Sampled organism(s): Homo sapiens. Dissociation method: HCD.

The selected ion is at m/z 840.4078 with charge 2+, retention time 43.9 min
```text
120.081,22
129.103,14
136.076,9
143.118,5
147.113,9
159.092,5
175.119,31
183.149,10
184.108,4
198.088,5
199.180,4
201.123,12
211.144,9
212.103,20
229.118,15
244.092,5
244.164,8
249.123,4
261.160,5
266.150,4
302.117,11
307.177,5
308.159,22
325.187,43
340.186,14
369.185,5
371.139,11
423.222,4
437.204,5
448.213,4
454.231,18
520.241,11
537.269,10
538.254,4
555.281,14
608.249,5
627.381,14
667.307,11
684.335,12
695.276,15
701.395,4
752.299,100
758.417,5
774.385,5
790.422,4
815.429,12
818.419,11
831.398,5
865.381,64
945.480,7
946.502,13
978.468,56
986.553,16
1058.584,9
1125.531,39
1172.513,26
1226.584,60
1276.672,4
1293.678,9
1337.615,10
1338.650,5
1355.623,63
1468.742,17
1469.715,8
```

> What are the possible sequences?
NPIETFLLGSC(+57.02)ASDR (0.99)

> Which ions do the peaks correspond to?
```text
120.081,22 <imm(F)>
129.103,14 <?>
136.076,9 <?>
143.118,5 <?>
147.113,9 <?>
159.092,5 <?>
175.119,31 <y(1)+>
183.149,10 <int. PI-CO>
184.108,4 <a(2)+>
198.088,5 <?>
199.180,4 <?>
201.123,12 <?>
211.144,9 <int. PI>
212.103,20 <b(2)+>
229.118,15 <?>
244.092,5 <?>
244.164,8 <?>
249.123,4 <int. TF>
261.160,5 <int. FL>
266.150,4 <?>
302.117,11 <?>
307.177,5 <b(3)-H2O+>
308.159,22 <b(3)-NH3+>
325.187,43 <b(3)+>
340.186,14 <int. PIE>
369.185,5 <?>
371.139,11 <?>
423.222,4 <?>
437.204,5 <b(4)-NH3+>
448.213,4 <y(4)+>
454.231,18 <b(4)+>
520.241,11 <?>
537.269,10 <b(5)-H2O+>
538.254,4 <b(5)-NH3+>
555.281,14 <b(5)+>
608.249,5 <y(5)+>
627.381,14 <?>
667.307,11 <?>
684.335,12 <b(6)-H2O+>
695.276,15 <y(6)+>
701.395,4 <?>
752.299,100 <y(7)+>
758.417,5 <?>
774.385,5 <y(14)-H2O++>
790.422,4 <?>
815.429,12 <b(7)+>
818.419,11 <?>
831.398,5 <parent-H2O++>
865.381,64 <y(8)+>
945.480,7 <?>
946.502,13 <?>
978.468,56 <y(9)+>
986.553,16 <?>
1058.584,9 <?>
1125.531,39 <y(10)+>
1172.513,26 <?>
1226.584,60 <y(11)+>
1276.672,4 <?>
1293.678,9 <?>
1337.615,10 <y(12)-H2O+>
1338.650,5 <?>
1355.623,63 <y(12)+>
1468.742,17 <?>
1469.715,8 <?>
```

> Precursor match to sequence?
The m/z should be 840.4065 in theory, so the error is +1.5 ppm.

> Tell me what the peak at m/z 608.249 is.
It is y(5)+ at m/z 608.249: the last 5 residues (CASDR), charge 1+.